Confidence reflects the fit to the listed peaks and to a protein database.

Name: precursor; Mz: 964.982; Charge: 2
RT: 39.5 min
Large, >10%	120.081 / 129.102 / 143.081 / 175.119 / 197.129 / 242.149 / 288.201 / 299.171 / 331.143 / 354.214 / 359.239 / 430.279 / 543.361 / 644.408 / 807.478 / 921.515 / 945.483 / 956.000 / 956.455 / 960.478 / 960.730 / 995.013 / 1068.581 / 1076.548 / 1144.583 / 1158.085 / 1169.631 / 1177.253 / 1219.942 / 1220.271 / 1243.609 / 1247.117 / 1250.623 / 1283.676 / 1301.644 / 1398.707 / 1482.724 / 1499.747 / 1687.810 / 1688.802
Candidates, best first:
1. AAVGMTDNTFNYTLAALR (prob. 99%)
Modifications: none
Molecular formula: C84H133N23O27S
Monoisotopic mass: 1927.9462 Da
Cleavages seen: 16 of 17
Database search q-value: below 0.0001
From protein: Alpha-glucan phosphorylase (Amuc_0235, B2UMC9)
Neutral mass: 1927.949 Da
Fragment annotation: 1068.58: y_9 | 1499.75: y_13 | 921.52: y_8 | 1398.71: y_12 | 644.41: y_6 | 1283.68: y_11 | 1169.63: y_10 | 807.48: y_7 | 359.24: y_3 | 430.28: y_4 | 299.17: b_4 | 175.12: y_1 | 543.36: y_5 | 1688.80: y_15 isotope | 1687.81: y_15 | 288.20: y_2 | 1482.72: y_13-NH3 | 143.08: b_2 | 242.15: b_3 | 120.08: imm(F)

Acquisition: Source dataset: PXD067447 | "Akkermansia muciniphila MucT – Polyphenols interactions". organism=Akkermansia muciniphila ATCC BAA-835. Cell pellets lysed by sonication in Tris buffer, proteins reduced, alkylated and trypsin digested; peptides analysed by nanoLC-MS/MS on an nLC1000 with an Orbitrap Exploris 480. Protease for the digest: trypsin. The fragmentation method was HCD, and the measurements were made on Orbitrap Exploris 480.